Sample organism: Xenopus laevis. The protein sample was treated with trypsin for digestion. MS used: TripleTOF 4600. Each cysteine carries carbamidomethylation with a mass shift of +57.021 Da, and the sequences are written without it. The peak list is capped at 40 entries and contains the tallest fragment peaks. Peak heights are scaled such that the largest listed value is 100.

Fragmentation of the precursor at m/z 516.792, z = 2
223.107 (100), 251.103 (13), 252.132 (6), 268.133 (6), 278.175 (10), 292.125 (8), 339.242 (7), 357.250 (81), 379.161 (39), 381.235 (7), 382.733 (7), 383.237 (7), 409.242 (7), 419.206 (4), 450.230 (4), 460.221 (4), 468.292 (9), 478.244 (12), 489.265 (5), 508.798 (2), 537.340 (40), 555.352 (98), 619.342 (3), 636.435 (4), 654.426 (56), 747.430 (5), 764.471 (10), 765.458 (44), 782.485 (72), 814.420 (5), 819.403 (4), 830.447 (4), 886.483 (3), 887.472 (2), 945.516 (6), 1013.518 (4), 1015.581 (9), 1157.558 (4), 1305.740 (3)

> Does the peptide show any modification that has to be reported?
No modifications to list.

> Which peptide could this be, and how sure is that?
SYQVPTPLK
Probability: 99%
Other possibilities: none close

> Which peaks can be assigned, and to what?
* 223.107 = a2
* 251.103 = b2
* 278.175 = y5++
* 339.242 = y3-H2O
* 357.250 = y3
* 379.161 = b3
* 382.733 = y7-H2O++
* 460.221 = b4-H2O
* 537.340 = y5-H2O
* 555.352 = y5
* 654.426 = y6
* 764.471 = y7-H2O
* 765.458 = y7-NH3
* 782.485 = y7
* 886.483 = b8

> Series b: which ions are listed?
b2, b3 and b8.